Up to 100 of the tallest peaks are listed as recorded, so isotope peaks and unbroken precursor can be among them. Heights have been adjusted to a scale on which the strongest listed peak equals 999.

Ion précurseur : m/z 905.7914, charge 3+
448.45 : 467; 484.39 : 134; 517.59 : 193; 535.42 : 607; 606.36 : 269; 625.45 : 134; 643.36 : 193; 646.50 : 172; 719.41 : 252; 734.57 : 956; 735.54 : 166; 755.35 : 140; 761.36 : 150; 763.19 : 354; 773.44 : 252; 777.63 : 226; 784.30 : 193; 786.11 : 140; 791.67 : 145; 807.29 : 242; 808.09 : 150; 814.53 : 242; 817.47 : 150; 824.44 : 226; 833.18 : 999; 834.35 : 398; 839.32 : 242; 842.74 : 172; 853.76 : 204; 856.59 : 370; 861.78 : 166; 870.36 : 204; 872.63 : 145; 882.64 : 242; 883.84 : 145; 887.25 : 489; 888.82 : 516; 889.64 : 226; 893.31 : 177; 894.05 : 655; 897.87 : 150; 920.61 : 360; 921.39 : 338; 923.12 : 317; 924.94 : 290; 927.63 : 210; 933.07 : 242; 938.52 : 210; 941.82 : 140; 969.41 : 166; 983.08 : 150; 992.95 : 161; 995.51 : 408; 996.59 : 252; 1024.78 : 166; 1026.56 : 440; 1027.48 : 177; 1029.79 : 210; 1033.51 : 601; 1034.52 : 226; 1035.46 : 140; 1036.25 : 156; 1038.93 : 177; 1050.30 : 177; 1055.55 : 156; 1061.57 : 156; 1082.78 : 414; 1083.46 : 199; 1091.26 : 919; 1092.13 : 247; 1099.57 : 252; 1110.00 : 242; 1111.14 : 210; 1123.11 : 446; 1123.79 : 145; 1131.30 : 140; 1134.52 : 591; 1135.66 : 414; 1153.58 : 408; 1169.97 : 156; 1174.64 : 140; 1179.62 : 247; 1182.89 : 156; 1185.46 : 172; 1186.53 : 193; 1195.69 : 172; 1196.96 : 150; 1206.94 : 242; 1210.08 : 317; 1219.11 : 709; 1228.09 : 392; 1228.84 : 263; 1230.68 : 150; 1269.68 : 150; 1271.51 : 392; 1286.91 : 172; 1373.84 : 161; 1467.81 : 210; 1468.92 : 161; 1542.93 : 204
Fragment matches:
448.45	y_4
535.42	y_5
606.36	y_6
734.57	y_7 or b_13++
763.19	b_14++
817.47	y_17++
882.64	b_7
883.84	b_7 iso1
920.61	y_9
995.51	b_8
996.59	b_8 iso1
1033.51	y_10
1034.52	y_10 iso1
1055.55	b_20++
1091.26	b_21++
1134.52	b_22++
1153.58	b_10
1228.09	b_24++
1271.51	b_25++
1467.81	b_13
1468.92	b_13 iso1
Plausible peptides:
1) IYYAQNEISASNLGSALSVQASSVSR (confidence 0.99)
Monoisotopic mass: 2714.3511 Da
Matched intensity: 30%
Cleavages seen: 13 of 25
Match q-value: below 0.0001
Measured neutral mass: 2714.352 Da
Residues the ladder does not order: I1-E7, S11-L13, S15-A16, S18-Q20, S23-V24

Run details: Species in the dataset: Bathymodiolus thermophilus and Bathymodiolus azoricus. Enzyme: trypsin. The fragment scans are low resolution (about ±0.5 m/z).